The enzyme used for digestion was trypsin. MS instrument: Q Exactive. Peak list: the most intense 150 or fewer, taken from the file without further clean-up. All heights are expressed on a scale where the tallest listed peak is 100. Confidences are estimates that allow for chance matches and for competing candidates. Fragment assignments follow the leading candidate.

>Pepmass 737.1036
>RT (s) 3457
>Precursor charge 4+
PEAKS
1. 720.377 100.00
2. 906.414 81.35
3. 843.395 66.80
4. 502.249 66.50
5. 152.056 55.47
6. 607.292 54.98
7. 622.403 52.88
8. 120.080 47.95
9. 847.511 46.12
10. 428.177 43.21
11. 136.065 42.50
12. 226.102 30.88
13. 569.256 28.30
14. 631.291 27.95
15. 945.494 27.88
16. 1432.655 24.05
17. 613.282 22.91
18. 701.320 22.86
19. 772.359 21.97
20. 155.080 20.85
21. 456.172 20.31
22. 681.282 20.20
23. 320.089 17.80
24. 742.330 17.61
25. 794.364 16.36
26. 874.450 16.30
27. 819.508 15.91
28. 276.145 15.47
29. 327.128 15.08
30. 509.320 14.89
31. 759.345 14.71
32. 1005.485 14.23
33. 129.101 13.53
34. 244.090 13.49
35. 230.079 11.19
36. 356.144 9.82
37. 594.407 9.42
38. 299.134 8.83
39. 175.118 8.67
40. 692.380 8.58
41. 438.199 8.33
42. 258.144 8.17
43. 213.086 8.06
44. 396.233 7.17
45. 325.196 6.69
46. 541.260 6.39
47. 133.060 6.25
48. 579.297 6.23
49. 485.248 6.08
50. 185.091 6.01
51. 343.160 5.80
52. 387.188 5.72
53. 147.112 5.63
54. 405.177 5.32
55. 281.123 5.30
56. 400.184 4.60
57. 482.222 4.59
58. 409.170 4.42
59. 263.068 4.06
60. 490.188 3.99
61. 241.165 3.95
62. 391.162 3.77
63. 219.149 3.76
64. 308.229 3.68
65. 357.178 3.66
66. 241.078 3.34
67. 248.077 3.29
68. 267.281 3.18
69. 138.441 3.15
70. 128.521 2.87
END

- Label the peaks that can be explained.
  - y1 +K, 147.112
- y4 +PEE, 502.249
- y5 +E, 631.291
- y6 +Q, 759.345
- y7 +F, 906.414
- y8 +V, 1005.485
- y12, 1432.655
- b5, 607.292
- b6 +L, 720.377
- b8 +PG, 874.450
- b9 +A, 945.494
- y1-H2O, 129.101
- y2-H2O, 258.144
- y3-H2O, 387.188
- y5-H2O, 613.282
- y6-NH3, 742.330
- b2-NH3++, 120.080
- b3-H3PO4, 325.196
- b4-H3PO4, 396.233
- b5-H3PO4, 509.320
- b6-H3PO4, 622.403
- b9-H3PO4, 847.511
- a5, 579.297
- a6, 692.380
- internal PG, 155.080
- internal PS, 185.091
- internal PD, 213.086
- internal NE, 244.090
- internal PSN-H2O, 281.123
- internal PSN, 299.134
- internal PDN, 327.128
- internal NEV, 343.160
- internal EPE, 356.144
- internal NEL, 357.178
- internal FQE, 405.177
- internal PSNE, 428.177
- internal PGAPD, 438.199
- internal PDNE, 456.172
- internal PDNEL, 569.256

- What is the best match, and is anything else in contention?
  {"RVS[Phospho]AILPGAPDNELPSNEVFQEPEEK": "99%"}
Apparently also in the isolation window: AGYTDQVVIGM[Oxidation]DVAASEFYR (3+), giving y1 175.118, y3 485.248, y5 701.320, y6 772.359, y7 843.395